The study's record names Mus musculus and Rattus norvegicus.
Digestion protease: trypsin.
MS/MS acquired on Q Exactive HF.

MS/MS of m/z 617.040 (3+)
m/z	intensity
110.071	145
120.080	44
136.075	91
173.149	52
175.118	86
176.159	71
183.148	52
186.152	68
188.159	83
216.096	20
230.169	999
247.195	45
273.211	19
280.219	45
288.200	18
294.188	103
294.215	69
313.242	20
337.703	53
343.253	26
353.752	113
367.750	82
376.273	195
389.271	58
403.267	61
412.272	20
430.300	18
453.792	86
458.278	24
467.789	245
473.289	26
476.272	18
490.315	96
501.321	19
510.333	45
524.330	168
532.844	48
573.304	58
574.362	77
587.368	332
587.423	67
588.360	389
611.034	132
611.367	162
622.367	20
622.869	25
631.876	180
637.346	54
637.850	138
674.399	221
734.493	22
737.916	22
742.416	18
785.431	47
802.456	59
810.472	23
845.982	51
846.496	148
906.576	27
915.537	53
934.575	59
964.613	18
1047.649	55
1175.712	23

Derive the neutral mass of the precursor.
By the relation M = (m/z − 1.00728) × 3, M is 1848.098 Da.

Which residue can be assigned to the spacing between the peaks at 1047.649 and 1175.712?
The residue matching the gap of 128.063 is glutamine (Q), residue mass 128.059.

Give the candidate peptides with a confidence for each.
* [+229.1629]-K[+229.1629]FAELQSPNK[+229.1629] (0.99)

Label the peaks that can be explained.
  120.08 imm(F)
  216.10 internal QS
  230.17 intact tag
  294.19 y3^2
  294.22 b1^2
  337.70 y4^2
  367.75 b2^2
  376.27 y1
  403.27 b3^2
  458.28 y6^2
  467.79 b4^2
  473.29 y2-NH3
  490.32 y2
  524.33 b5^2
  587.37 y3
  587.42 b1
  588.36 b6^2
  611.03 parent-H2O^3
  611.37 parent-NH3^3
  622.87 b7-H2O^2
  631.88 b7^2
  674.40 y4
  734.49 b2
  785.43 y5-NH3
  802.46 y5
  906.58 a4
  915.54 y6
  934.58 b4
  1047.65 b5
  1175.71 b6

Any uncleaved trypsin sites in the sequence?
1 in total, after K1.

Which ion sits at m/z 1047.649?
You are looking at b5 at m/z 1047.649, which corresponds to the first 5 residues (KFAEL), charge 1+.

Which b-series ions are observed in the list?
b1, b2, b3, b4, b5, b6 and b7.